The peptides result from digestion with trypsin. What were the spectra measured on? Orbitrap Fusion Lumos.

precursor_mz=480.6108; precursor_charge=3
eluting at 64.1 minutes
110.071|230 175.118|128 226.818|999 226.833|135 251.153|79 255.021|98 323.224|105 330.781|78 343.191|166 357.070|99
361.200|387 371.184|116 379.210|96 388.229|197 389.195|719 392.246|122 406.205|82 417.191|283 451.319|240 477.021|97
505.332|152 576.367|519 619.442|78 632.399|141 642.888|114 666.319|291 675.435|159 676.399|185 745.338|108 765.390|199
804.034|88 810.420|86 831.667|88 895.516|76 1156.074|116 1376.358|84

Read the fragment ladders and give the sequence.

The precursor ion (m/z 480.6108, charge 3+) has a neutral mass of 1438.811 Da.

y series read C-terminus first; origin at water plus a proton (19.018):
y1 175.118: +156.100 = R
y3 388.229: +213.111 = possibly G + R, or N + V (order not shown)
y5 666.319: +278.090 = possibly D + Y, or F + M, or M + M(+15.99) (order not shown)
y6 765.390: +99.071 = V
The last y ion falls 674.43 short of MH+, which corresponds to residues left unassigned

b series | from N-terminus | start H+ (1.007):
b1 392.246: +391.239 = S with the terminal +304.21
b2 505.332: +113.086 = L/I
b3 576.367: +71.035 = A
b4 675.435: +99.068 = V

Reading, N- to C-terminus: [+304.2071]-SLAVV<278.090><213.111>R (unresolved stretches are given as masses). Leu and Ile weigh the same, so both are written L.

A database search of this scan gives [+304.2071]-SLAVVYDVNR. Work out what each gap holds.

Gap 278.090 -> YD (278.090)
Gap 213.111 -> VN (213.111)
Total: 1438.810 Da calculated, 1438.811 Da from the precursor.

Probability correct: 0.99
Fragment assignments: y1 = 175.118, y3 = 388.229, b1 = 392.246, b2 = 505.332, b3 = 576.367, y5 = 666.319, b4 = 675.435, y6 = 765.390